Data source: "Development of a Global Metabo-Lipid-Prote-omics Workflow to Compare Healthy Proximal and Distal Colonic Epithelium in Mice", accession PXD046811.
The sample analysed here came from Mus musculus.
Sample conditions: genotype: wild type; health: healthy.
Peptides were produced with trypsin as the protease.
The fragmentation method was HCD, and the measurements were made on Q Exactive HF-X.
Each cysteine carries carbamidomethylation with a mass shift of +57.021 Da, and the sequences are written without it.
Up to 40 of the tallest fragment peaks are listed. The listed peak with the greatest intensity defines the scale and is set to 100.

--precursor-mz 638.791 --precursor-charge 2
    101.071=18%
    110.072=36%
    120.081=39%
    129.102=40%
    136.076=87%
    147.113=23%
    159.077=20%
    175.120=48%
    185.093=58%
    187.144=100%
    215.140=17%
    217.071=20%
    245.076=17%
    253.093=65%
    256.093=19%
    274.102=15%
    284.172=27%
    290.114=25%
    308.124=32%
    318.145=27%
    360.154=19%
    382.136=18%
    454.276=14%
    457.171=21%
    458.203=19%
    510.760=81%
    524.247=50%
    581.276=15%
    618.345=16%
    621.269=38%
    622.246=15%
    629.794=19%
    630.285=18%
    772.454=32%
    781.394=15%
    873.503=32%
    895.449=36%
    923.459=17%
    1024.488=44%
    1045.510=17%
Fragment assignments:
| m/z | ion |
|---|---|
| 175.120 | y1 |
| 618.345 | y5 |
| 781.394 | y6 |
| 895.449 | y7 |
| 1024.488 | y8 |
| 581.276 | y9^2 |
| 253.093 | b2 |
| 382.136 | b3 |
| 629.794 | p-H2O^2 |
| 630.285 | p-NH3^2 |
| 110.072 | imm. H |
| 136.076 | imm. Y |
ID: DHENYVACLR
How sure: 0.99
Monoisotopic mass: 1275.5666 Da
Share of listed intensity explained: 33%
Cleavages seen: 6 of 9
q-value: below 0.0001
Protein match: Small G protein signaling modulator 3 (Sgsm3, Q8VCZ6)
Residues: 470-479
Observed mass: 1275.567 Da
Stretches of unproven order: V6-L9